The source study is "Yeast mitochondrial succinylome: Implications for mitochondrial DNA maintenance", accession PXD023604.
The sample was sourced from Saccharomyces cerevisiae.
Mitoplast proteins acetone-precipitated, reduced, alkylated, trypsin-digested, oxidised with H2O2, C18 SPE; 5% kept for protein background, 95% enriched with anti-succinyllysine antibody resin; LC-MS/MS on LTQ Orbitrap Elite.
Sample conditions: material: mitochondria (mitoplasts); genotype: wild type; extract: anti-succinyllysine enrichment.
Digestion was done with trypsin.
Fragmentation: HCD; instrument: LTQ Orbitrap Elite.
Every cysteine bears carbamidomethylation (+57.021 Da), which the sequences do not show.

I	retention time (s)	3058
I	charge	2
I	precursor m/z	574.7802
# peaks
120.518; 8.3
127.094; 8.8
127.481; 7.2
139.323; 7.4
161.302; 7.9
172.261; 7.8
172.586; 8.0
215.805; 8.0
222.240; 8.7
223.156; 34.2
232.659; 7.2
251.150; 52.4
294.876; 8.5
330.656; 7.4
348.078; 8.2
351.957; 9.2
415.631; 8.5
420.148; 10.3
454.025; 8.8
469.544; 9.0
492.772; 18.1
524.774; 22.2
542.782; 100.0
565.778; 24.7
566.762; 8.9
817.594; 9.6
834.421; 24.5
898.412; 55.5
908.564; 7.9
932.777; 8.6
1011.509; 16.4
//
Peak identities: 898.412: y6; 1011.509: y7; 251.150: b2; 223.156: a2; 542.782: precursor-CH4SO²⁺; 565.778: precursor-H2O²⁺
Plausible peptides: {"HINM[Oxidation]K[Succinyl]FSR": 0.90}
Error: +1.2 ppm
Intensity explained: 53%
Cleavages seen: 2 of 7
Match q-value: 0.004
Protein's organism: Saccharomyces cerevisiae
Measured neutral mass: 1147.546 Da